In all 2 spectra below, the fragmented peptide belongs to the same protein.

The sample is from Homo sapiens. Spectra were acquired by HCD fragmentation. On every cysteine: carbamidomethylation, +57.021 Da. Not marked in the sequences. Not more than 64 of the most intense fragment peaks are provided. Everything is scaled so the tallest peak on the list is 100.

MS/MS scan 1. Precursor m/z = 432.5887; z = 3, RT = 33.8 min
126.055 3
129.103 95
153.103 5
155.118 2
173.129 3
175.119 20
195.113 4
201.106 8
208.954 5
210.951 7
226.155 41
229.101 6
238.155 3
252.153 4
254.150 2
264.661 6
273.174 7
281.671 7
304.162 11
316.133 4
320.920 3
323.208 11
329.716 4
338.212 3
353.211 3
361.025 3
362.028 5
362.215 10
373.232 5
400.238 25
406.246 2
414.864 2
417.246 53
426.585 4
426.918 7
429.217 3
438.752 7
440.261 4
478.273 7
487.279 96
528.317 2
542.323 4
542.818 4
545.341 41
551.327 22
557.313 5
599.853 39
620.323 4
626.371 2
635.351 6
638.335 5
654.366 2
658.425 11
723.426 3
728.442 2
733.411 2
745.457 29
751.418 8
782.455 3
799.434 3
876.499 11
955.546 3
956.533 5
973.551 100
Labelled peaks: 153.103 b3-H2O²⁺, 175.119 y1, 195.113 b2, 201.106 internal PM-CO, 226.155 internal PK, 229.101 internal PM, 264.661 y4-NH3²⁺, 273.174 y4²⁺, 304.162 y2, 316.133 internal PMS, 323.208 b3, 329.716 y5²⁺, 373.232 y6²⁺, 400.238 y10³⁺, 417.246 y3, 426.585 p-H2O³⁺, 426.918 p-NH3³⁺, 429.217 internal PMSL, 438.752 y7²⁺, 440.261 b8²⁺, 478.273 y8-H2O²⁺, 487.279 y8²⁺, 528.317 y4-NH3, 542.323 y9-H2O²⁺, 542.818 y9-NH3²⁺, 545.341 y4, 551.327 y9²⁺, 557.313 internal PMSLK, 599.853 y10²⁺, 620.323 b6-H2O, 638.335 b6, 654.366 internal PKPMSL, 658.425 y5, 723.426 a7, 733.411 b7-H2O, 745.457 y6, 751.418 b7, 876.499 y7, 955.546 y8-H2O, 956.533 y8-NH3, 973.551 y8
Assignment: PPKPMSLKIER (prob. 0.99)

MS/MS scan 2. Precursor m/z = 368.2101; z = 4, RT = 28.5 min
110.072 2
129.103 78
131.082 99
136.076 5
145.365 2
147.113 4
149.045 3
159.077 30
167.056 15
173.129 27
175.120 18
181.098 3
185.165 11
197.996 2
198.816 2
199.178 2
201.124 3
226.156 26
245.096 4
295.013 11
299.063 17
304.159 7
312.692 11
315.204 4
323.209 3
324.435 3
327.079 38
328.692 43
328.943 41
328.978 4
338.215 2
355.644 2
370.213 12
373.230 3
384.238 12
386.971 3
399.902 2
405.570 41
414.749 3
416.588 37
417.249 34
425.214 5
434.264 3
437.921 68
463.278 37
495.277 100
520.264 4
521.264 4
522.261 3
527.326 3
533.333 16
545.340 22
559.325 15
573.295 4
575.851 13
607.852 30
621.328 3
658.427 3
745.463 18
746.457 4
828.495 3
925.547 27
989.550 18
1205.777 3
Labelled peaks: 131.082 a2, 159.077 b2, 173.129 internal SL-CO, 175.120 y1, 201.124 internal SL, 226.156 internal PK, 245.096 internal PM[+15.9949], 304.159 y2, 323.209 internal PPK, 328.692 y11⁴⁺, 328.943 y11⁴⁺ iso1, 373.230 y6²⁺, 405.570 y10³⁺, 417.249 y3, 437.921 y11³⁺, 463.278 y8-CH4SO²⁺, 495.277 y8²⁺, 527.326 y9-CH4SO²⁺, 545.340 y4, 559.325 y9²⁺, 575.851 y10-CH4SO²⁺, 607.852 y10²⁺, 658.427 y5, 745.463 y6, 828.495 y7-CH4SO, 925.547 y8-CH4SO, 989.550 y8
Assignment: SAPPKPM[+15.9949]SLKIER (prob. 0.99)

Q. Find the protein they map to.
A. T-complex protein 10A homolog 1 (TCP10L, Q8TDR4).

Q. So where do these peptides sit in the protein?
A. SAPPKPMSLKIER (162-174), PPKPMSLKIER (164-174).

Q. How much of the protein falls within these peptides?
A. Coverage: 13 of 215 residues, 6%.